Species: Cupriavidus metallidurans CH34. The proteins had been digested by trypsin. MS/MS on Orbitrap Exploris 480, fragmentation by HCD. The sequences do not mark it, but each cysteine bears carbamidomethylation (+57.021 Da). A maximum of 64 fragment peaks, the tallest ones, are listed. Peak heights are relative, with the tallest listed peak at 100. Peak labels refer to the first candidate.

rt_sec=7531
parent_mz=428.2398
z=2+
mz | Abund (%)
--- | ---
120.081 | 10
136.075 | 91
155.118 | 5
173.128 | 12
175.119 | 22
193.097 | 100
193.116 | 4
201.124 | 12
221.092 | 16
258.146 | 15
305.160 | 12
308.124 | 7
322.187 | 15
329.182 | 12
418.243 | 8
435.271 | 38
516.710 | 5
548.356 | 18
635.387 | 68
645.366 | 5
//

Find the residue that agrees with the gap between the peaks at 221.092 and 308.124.
The separation is 87.032, consistent with serine (S) at residue mass 87.032.

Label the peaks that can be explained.
imm(F): 120.081
imm(Y): 136.075
internal SL-CO: 173.128
y1: 175.119
a2: 193.097
internal SL: 201.124
b2: 221.092
y2-NH3: 305.160
b3: 308.124
y2: 322.187
y3-NH3: 418.243
y3: 435.271
y4: 548.356
y5: 635.387

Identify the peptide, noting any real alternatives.
GYSLLFR - almost certain

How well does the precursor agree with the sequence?
0.0 ppm, based on a calculated m/z of 428.2398.